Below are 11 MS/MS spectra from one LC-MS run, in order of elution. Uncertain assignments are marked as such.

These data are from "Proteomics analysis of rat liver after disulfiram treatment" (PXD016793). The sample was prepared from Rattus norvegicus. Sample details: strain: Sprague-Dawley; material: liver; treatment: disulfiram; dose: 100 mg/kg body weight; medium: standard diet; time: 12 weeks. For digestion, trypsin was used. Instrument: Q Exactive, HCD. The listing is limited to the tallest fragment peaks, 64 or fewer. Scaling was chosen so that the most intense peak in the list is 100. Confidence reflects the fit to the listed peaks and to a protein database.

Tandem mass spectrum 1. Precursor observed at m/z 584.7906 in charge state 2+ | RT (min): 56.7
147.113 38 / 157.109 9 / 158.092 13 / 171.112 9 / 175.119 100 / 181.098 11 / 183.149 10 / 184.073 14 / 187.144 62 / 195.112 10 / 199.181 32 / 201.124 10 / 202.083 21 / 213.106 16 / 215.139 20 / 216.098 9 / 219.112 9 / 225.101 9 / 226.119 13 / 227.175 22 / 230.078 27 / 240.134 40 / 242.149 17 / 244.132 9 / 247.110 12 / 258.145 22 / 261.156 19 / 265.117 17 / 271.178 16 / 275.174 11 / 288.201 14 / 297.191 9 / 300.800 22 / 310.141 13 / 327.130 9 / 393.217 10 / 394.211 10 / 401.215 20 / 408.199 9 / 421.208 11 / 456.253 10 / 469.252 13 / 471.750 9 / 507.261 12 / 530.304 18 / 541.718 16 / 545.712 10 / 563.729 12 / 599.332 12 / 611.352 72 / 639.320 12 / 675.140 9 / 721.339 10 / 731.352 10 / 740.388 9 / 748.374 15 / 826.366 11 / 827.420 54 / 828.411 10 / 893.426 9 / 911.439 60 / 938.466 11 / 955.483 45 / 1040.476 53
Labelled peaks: y1-18 (157.109), y1-17 (158.092), y1 (175.119), b2-18 (240.134), b2 (258.145), y2-17 (271.178), y2 (288.201), a3 (393.217), b3 (421.208), y4 (530.304), y5-17 (731.352), y5 (748.374), y6 (911.439), y7 (1040.476)
Interpretation: KEYW(diox)QNLR, probability 90%

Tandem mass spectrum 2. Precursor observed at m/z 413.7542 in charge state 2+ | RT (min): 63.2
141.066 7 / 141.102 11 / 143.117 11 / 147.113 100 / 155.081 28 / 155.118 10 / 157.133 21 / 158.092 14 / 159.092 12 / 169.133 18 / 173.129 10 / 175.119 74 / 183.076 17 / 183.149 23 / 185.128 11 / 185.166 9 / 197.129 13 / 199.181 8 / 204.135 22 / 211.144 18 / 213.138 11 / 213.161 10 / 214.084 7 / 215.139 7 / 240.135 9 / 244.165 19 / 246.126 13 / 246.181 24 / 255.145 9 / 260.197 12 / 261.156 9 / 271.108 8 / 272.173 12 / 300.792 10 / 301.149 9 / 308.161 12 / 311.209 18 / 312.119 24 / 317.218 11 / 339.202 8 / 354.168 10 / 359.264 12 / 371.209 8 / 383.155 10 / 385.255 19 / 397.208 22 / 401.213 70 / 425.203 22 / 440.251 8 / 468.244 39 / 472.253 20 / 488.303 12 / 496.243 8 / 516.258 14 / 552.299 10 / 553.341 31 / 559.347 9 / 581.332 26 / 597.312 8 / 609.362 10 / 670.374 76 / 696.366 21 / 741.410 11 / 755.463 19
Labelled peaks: y1 (147.113), a2 (157.133), b2 (185.128), y2 (246.181), a4 (311.209), b4 (339.202), y3 (359.264), int(LT(-h2o)AE) (397.208), a5 (440.251), b5 (468.244), y4 (488.303), y5 (559.347), b6 (581.332), y7 (755.463)
Interpretation: ALT(-h2o)AEIVK, probability 90%

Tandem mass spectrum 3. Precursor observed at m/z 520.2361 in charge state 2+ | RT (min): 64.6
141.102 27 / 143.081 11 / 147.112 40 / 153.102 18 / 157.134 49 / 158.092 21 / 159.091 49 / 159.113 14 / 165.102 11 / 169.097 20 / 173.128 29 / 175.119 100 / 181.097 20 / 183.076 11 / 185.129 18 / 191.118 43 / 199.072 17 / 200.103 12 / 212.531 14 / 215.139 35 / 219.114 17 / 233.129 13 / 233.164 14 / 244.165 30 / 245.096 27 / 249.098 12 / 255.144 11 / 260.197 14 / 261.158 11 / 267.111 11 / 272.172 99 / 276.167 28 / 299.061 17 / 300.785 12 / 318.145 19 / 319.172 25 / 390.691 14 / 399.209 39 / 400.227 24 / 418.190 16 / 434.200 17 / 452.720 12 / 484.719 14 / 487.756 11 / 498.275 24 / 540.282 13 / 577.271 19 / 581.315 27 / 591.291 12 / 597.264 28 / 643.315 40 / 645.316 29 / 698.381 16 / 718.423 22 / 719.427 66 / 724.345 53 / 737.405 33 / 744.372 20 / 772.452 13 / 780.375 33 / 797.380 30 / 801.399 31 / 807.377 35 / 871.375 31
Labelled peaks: a2 (141.102), y1-17 (158.092), Imm-W (159.091), b2 (169.097), y1 (175.119), y2-17 (255.144), y2 (272.172), y7-64^2 (452.720), y7^2 (484.719), y4 (577.271), y5 (724.345), y6-64 (807.377), y6 (871.375)
Interpretation: APM(ox)FSW(diox)PR, probability 85%

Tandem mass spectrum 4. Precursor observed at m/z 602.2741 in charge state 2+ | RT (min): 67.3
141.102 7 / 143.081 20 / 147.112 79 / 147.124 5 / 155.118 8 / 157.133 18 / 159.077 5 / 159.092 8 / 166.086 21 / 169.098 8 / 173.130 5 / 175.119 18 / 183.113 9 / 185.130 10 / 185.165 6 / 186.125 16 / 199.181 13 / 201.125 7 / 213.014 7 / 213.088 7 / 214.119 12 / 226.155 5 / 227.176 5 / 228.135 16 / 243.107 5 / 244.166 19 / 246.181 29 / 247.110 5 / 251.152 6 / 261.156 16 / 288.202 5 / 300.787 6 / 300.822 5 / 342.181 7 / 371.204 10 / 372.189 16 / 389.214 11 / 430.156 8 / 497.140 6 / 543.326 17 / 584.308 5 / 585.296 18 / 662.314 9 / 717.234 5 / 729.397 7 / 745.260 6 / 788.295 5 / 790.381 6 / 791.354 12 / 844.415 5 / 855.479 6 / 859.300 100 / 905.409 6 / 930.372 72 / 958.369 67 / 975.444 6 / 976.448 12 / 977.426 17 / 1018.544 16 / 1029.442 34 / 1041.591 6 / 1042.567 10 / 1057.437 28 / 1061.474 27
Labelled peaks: b2 (143.081), y1 (147.112), y2 (246.181), b5 (497.140), b7 (745.260), y7 (844.415), b8 (859.300), a9 (930.372), b9 (958.369), a10 (1029.442), b10 (1057.437), y9 (1061.474)
Interpretation: AAGC(cam)DFTNVVK, carrying a sodium ion in place of a proton (+21.982 Da) at an undetermined site, probability 90%

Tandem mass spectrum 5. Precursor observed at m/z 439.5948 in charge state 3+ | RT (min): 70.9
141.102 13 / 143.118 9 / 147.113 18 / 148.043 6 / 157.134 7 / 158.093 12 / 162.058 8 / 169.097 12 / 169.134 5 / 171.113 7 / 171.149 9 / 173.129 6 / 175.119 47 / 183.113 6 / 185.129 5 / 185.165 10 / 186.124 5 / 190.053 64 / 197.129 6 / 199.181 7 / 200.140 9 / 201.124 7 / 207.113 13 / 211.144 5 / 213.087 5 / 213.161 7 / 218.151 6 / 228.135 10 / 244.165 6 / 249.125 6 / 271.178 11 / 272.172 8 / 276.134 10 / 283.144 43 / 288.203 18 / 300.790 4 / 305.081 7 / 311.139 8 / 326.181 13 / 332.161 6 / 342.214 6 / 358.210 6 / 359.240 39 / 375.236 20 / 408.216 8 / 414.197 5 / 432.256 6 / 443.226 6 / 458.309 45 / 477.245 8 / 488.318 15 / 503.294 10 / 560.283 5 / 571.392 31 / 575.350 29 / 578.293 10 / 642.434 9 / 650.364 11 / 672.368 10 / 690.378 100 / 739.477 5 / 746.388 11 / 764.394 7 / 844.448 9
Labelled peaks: y1-17 (158.093), y1 (175.119), y2-17 (271.178), y2 (288.203), b2-17 (332.161), y3-17 (342.214), y3 (359.240), y4 (458.309), b3 (477.245), b4-18 (560.283), y5 (571.392), b4 (578.293), y6 (642.434), y7 (739.477), b6 (746.388)
Interpretation: YK(cam)QTPALVALR, probability 35% / (cam)-YKQTPALVALR, probability 35%
The peaks do not settle the modification site.

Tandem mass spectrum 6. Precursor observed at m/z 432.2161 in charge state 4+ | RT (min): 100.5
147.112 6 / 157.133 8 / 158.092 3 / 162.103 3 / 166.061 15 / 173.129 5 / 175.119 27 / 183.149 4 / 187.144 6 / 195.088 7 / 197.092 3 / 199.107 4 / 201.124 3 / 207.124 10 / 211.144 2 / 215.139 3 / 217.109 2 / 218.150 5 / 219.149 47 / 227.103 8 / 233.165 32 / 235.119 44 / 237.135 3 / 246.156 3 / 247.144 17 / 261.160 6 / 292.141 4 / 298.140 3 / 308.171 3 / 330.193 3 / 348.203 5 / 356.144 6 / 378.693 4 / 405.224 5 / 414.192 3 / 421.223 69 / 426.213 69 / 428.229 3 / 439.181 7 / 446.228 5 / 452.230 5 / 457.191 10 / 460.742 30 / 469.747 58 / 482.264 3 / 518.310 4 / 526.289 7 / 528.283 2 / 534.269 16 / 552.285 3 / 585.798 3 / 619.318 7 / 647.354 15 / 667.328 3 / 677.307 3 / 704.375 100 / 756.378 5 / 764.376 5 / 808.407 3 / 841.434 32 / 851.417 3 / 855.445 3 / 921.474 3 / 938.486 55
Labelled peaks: y1 (147.112), a2 (199.107), b2 (227.103), b3 (356.144), y6^2 (378.693), y7^2 (428.229), b4-18 (439.181), b4 (457.191), y4 (482.264), y9^2 (528.283), y10^2 (585.798), y5 (619.318), y6 (756.378), y7 (855.445)
Interpretation: PEETVDSIVHHTSFK, probability 90%

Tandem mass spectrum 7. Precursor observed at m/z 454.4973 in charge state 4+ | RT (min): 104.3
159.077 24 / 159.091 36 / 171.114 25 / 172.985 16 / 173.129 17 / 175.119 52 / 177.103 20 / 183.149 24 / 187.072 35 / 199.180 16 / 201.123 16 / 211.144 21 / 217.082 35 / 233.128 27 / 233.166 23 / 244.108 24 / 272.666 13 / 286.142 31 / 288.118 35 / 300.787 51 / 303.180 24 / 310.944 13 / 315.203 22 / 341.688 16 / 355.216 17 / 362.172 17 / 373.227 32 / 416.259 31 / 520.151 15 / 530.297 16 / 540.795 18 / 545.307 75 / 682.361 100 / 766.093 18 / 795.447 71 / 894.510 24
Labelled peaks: int(DA-28) (159.077), int(AV) (171.114), y1 (175.119), int(LP-28) (183.149), int(DA) (187.072), int(LP) (211.144), int(TD) (217.082), int(DAV) (286.142), int(TDA) (288.118), y2 (303.180), y5^2 (341.688), b3-18 (355.216), int(PYT) (362.172), b3 (373.227), y3 (416.259), y9^2 (540.795), y4 (545.307), y5 (682.361), y6 (795.447), y7 (894.510)
Interpretation: MKLPYTDAVLHEIQR at M+1, probability 90% / IKMPYTDAVIHEIQR at M+1, probability 10%
Another sequence also explains some of the peaks.

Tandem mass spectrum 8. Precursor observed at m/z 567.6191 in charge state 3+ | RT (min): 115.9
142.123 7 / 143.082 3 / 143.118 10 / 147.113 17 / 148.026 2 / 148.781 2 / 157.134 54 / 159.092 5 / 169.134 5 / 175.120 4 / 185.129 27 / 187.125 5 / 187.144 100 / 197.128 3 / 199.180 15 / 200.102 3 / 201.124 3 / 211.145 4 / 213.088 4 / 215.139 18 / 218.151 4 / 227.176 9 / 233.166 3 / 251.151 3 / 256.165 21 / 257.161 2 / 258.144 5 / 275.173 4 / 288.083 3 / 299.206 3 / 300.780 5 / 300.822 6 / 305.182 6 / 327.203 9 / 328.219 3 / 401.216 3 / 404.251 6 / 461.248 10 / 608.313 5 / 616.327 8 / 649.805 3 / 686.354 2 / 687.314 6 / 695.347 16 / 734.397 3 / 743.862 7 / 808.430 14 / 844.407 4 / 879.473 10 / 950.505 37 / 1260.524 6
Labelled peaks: y1 (147.113), a2 (187.144), b2-18 (197.128), y2-17 (201.124), b2 (215.139), y2 (218.151), int(VSA) (258.144), y3 (305.182), b3 (328.219), y4 (404.251), y6 (616.327), y12^2 (687.314), y13^2 (743.862), y11 (1260.524)
Interpretation: TIILYDTNLPDVSAK, carrying a calcium ion in place of two protons (+37.947 Da) at an undetermined site, probability 90%

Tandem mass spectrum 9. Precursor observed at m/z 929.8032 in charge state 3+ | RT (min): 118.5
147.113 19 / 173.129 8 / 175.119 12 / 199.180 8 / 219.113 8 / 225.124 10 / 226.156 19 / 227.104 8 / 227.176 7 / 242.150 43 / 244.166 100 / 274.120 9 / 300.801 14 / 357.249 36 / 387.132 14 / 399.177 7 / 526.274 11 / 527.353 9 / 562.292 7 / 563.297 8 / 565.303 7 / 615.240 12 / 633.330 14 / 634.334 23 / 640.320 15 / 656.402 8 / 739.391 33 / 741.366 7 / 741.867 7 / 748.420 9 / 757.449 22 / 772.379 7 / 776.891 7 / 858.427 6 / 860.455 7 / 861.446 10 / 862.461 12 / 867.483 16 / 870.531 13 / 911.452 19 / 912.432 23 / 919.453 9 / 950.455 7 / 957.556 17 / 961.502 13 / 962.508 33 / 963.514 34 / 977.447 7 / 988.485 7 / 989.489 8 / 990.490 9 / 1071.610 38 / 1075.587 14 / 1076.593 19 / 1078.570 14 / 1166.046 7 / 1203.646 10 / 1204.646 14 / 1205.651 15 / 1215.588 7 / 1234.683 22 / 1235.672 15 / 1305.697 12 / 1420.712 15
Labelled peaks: y1 (147.113), b2-17 (225.124), y2-18 (226.156), int(PE) (227.104), b2 (242.150), y2 (244.166), int(C(cam)L) (274.120), y3 (357.249), int(PEC(cam)) (387.132), int(FHN) (399.177), b4 (526.274), y5 (527.353), int(PEC(cam)LD) (615.240), b5 (640.320), y6 (656.402), b6 (739.391), b12^2 (741.366), b12^2 iso1 (741.867), y7 (757.449), b13^2 (776.891), b14^2 (858.427), b7 (867.483), y8 (870.531), b16-17^2 (950.455), y9 (957.556), y10 (1071.610), b9-18 (1075.587), b9-18 iso1 (1076.593), b20^2 (1166.046), b21^2 (1215.588), y11 (1234.683), y12 (1305.697), y13 (1420.712)
Interpretation: IQFHNVKPEC(cam)LDAYNSLTEAVLPK at M+1, probability 90%

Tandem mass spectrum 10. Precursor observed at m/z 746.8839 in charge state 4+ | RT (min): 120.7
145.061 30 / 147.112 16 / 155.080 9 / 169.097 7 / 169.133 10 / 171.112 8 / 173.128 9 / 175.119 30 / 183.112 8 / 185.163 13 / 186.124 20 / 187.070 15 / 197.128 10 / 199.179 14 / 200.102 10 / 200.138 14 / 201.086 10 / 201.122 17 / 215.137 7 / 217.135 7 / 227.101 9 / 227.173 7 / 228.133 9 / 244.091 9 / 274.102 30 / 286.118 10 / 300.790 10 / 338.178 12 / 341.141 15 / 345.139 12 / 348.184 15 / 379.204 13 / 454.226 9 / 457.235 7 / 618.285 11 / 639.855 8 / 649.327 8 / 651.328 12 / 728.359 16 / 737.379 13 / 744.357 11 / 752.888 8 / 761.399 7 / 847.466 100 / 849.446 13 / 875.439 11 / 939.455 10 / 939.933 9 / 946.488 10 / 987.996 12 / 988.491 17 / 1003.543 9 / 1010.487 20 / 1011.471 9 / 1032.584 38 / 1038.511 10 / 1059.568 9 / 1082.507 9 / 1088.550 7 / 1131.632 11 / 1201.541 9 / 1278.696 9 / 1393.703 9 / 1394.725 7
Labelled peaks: b2 (145.061), y1 (175.119), b3 (274.102), int(TVH) (338.178), int(PEN) (341.141), b4 (345.139), int(PENL) (454.226), y11^2 (639.855), y13-17^2 (752.888), y13^2 (761.399), y7 (847.466), b10 (1010.487), y9 (1032.584), y10 (1131.632), y11 (1278.696)
Interpretation: SGEAQTVHVTPENLQDFVGKPVFTVER, probability 90%

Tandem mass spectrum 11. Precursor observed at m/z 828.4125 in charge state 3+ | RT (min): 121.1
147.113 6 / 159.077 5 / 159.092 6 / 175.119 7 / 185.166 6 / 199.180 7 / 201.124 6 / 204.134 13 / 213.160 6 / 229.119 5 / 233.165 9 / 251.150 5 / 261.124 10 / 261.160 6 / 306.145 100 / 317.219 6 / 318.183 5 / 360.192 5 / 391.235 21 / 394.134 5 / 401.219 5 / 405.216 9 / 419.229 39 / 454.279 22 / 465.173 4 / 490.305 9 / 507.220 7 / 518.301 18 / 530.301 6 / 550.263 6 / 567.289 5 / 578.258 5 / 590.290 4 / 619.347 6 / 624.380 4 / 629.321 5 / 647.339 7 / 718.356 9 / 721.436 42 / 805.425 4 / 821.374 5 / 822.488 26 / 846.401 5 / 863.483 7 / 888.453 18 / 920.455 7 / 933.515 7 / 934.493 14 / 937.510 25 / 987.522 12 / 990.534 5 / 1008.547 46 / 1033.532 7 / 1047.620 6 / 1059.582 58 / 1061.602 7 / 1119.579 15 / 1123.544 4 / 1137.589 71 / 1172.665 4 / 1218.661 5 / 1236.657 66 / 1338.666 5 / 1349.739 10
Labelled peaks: y1 (147.113), Imm-W (159.092), b3 (391.235), y14^2 (846.401), y9 (1123.544)
Interpretation: KVYITWPNGHYSEFEANWLK at M+1, probability 35%